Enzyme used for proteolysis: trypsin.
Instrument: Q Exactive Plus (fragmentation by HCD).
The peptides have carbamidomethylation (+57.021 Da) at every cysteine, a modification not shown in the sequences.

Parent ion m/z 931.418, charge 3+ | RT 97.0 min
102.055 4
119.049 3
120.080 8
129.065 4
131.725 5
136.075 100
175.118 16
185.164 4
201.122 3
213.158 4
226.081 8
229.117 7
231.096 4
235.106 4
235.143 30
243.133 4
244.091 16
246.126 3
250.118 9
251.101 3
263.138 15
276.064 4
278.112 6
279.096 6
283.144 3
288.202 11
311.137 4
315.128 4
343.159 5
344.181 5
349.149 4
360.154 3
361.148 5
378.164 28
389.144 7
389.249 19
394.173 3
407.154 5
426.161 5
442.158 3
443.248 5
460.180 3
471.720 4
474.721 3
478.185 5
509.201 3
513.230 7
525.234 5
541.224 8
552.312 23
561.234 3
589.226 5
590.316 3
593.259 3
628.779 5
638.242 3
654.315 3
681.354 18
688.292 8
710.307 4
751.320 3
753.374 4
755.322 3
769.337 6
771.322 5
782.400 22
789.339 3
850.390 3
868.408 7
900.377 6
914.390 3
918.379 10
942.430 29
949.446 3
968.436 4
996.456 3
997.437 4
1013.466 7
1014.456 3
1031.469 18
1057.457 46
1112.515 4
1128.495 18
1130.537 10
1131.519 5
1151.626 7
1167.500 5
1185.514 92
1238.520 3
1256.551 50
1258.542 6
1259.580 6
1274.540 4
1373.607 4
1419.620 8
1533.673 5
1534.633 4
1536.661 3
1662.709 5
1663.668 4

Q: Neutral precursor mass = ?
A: It is 2791.232 Da, since (m/z − 1.00728) × 3 gives that value.

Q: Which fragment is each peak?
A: y1+ +R at 175.118, y2+ +L at 288.202, y3+ +T at 389.249, y4+ +Y at 552.312, y5+ +E at 681.354, y6+ +T at 782.400, y7+ +C at 942.430, y7++ at 471.720, y8+ +D at 1057.457, y9+ +A at 1128.495, y10+ +G at 1185.514, y10++ at 593.259, y11+ +A at 1256.551, y11++ at 628.779, y12+ +Y at 1419.620, y12++ at 710.307, y13+ +N at 1533.673, y14+ +E at 1662.709, b2+ +VY at 263.138, b3+ +D at 378.164, b4+ +Y at 541.224, b5+ +F at 688.292, b6+ +T at 789.339, b7+ +E at 918.379, b8+ +L at 1031.469, b9+ +V at 1130.537, b10+ +E at 1259.580, b11+ +N at 1373.607, y10-H2O+ at 1167.500, b3-H2O+ at 360.154, b6-H2O+ at 771.322, b7-H2O+ at 900.377, b8-H2O+ at 1013.466, b9-H2O+ at 1112.515, a2+ at 235.143, a4+ at 513.230, internal AG at 129.065, internal LV-CO at 185.164, internal VE-CO at 201.122, internal LV at 213.158, internal EN-H2O at 226.081, internal VE at 229.117, internal TE at 231.096, internal YA at 235.106, internal EL at 243.133, internal EN at 244.091, internal NY-CO at 250.118, internal YD-CO at 251.101, internal DC at 276.064, internal NY at 278.112, internal YD at 279.096, internal YF-CO at 283.144, internal YF at 311.137, internal AGAD at 315.128, internal VEN at 343.159, internal TEL at 344.181, internal NYA at 349.149, internal ENY-H2O at 389.144, internal ENY at 407.154, internal DYF at 426.161, internal YDY at 442.158, internal TELV at 443.248, internal YDYF at 589.226, imm(E) at 102.055, imm(F) at 120.080, imm(Y) at 136.075

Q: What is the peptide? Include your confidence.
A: VYDYFTELVENYAGADCTEYTLR
ID confidence: high, 99%

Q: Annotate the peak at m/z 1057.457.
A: mz=1057.457; ion=y8+; description=the last 8 residues (DCTEYTLR), charge 1+

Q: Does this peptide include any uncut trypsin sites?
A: Count: 0.

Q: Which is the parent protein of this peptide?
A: NAD(P)H-quinone oxidoreductase subunit M, chloroplastic (AXG93_4776s1130, A0A176VSD7), residues 171 to 193.